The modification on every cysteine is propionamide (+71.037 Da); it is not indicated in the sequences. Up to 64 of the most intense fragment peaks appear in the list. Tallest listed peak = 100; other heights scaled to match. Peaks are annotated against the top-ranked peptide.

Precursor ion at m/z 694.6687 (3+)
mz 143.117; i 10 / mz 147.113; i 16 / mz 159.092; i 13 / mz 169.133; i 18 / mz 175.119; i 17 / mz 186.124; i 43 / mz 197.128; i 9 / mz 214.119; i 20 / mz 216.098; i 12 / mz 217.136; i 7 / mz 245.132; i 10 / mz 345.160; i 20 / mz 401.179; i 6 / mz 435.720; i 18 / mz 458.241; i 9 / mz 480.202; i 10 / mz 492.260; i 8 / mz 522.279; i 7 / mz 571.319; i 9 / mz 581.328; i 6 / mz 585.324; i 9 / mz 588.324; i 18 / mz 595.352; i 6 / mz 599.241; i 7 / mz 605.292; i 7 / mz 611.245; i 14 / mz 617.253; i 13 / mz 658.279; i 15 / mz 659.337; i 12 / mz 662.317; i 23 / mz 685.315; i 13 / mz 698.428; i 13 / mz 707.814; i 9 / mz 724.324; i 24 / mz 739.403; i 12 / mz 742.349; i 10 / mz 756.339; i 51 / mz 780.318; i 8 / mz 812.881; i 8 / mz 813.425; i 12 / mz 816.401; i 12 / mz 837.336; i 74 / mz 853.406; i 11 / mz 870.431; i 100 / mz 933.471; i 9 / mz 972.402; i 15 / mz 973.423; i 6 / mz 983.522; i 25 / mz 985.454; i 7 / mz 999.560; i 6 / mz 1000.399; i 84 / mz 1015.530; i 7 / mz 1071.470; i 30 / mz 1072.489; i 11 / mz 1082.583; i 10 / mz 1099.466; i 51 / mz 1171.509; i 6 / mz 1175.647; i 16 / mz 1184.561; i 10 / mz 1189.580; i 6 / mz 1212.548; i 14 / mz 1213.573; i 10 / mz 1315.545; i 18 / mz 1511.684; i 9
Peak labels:
  147.113 y1
  522.279 y4
  659.337 y5
  870.431 y7
  435.720 y7 2+
  983.522 y8
  492.260 y8 2+
  1082.583 y9
  401.179 b3
  617.253 b5
  780.318 b6
  837.336 b7
  1000.399 b8
  1099.466 b9
  1212.548 b10
  853.406 y7-NH3
  599.241 b5-H2O
  972.402 a8
  1071.470 a9
  1184.561 a10
  217.136 internal ML-CO
  245.132 internal ML
  480.202 internal PNHM
  611.245 internal PNHMM
  724.324 internal PNHMML
Best hit: REDESYGYVLPNHMMLK
Confidence: confident
Elemental formula: C91H140N24O28S2
Calculated mass: 2080.9710 Da
Precursor error: +6.4 ppm
Explained intensity: 53%
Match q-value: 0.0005
Source protein: Exosome complex component 10 (EXOSC10, Q01780)
Location: 523-539
Organism: Homo sapiens

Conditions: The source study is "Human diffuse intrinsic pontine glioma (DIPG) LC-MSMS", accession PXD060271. The sample was sourced from Homo sapiens. Whole cell lysates pulled down with anti-Flag affinity gel; eluates run on SDS-PAGE, Coomassie-stained, all bands excised and in-gel digested; LC-MS/MS on Q Exactive HF; proteins searched against human UniProt at 1% FDR. Enzymatic digestion was performed using trypsin. Peptides were fragmented with HCD and the spectra were recorded on Q Exactive HF.